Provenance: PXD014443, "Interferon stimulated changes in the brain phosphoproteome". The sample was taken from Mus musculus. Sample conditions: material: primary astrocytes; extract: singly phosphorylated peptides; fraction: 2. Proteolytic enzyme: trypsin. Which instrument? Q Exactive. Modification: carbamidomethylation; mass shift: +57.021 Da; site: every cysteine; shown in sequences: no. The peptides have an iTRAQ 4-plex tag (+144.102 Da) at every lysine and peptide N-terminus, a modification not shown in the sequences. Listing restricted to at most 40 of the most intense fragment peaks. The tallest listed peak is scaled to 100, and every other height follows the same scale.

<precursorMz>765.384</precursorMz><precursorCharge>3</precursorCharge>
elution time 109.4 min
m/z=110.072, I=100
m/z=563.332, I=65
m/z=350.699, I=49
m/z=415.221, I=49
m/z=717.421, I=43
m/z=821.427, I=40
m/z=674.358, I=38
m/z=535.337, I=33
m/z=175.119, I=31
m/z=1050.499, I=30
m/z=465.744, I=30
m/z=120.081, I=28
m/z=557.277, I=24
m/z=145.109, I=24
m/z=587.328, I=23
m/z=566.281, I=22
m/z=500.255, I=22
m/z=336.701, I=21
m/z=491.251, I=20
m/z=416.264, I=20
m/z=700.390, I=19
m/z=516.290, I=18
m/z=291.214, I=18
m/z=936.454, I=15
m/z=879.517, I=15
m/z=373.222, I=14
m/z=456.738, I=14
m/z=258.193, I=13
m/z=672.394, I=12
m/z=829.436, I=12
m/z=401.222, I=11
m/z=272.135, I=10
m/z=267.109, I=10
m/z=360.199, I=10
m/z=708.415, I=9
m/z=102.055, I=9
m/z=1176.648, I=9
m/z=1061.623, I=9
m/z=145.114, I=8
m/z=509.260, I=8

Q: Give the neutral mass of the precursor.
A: Neutral mass = 3 × (m/z − 1.00728) = 2293.130 Da.

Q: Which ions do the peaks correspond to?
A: {"imm(H)": 110.072, "b(4)": 563.332, "b(5)^2": 350.699, "b(6)^2": 415.221, "y(8)": 821.427, "y(7)": 674.358, "a(4)": 535.337, "y(1)": 175.119, "y(10)": 1050.499, "b(7)^2": 465.744, "imm(F)": 120.081, "b(9)-H2O^2": 557.277, "cleaved tag": 145.109, "y(6)": 587.328, "b(9)^2": 566.281, "b(8)-H2O^2": 500.255, "b(3)": 416.264, "b(5)": 700.390, "y(5)": 516.290, "y(9)": 936.454, "b(7)-H2O^2": 456.738, "b(1)": 258.193, "a(5)": 672.394, "b(6)": 829.436, "y(2)-NH3": 272.135, "HE internal": 267.109, "y(3)": 360.199, "imm(E)": 102.055, "b(8)^2": 509.260}

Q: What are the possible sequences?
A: LTGFHETSNINDFSAGVANR
ID confidence: secure, 99%
Could also be: nothing close